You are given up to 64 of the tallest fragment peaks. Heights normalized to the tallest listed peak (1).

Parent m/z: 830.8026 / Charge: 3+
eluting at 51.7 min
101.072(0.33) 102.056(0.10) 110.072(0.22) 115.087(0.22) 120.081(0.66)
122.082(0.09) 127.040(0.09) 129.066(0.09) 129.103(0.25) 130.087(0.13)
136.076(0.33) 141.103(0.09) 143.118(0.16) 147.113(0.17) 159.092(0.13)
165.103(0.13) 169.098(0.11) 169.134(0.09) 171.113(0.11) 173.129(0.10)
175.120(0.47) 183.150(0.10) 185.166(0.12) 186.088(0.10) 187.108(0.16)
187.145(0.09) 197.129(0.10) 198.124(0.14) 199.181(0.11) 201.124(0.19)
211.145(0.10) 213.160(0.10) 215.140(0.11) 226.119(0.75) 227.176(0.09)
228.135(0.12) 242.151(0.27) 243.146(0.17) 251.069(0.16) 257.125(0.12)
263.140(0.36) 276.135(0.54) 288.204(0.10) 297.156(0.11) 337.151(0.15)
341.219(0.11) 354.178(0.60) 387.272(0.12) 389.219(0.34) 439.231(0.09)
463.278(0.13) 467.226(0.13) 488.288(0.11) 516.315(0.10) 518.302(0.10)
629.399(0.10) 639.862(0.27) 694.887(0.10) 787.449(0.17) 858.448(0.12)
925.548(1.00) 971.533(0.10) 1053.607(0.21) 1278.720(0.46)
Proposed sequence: FQLVQGQGIIQPQQPAQLEVIR
Confidence in the match: confident, 99%
Other contenders: nothing close
Chemical formula: C112H184N32O32; Calculated monoisotopic mass: 2489.3754 Da; Precursor mass error: +4.2 ppm; Explained intensity: 49%; Bond coverage: 13 of 21; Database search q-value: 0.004; Precursor neutral mass: 2489.386 Da; Peptide ends: one end was not made by the enzyme; Stretches of unproven order: F1-Q2, Q5-G8, I10-Q11, P12-Q13, P15-Q17
Peak identities:
101.072 imm. Q
102.056 imm. E
120.081 imm. F
175.120 y1
276.135 b2
288.204 y2
297.156 QPA internal
341.219 QLV internal
354.178 QPQ internal
387.272 y3
389.219 b3
463.278 y8 2+
488.288 b4
516.315 y4
518.302 y9-H2O 2+
629.399 y5
639.862 y11 2+
694.887 y12-H2O 2+
858.448 b8
925.548 y8
971.533 b9
1053.607 y9
1278.720 y11

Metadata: Sample conditions: material: painting ground layer (canvas). The proteins were cleaved with trypsin. Spectra were acquired by HCD fragmentation; the instrument was Q Exactive HF.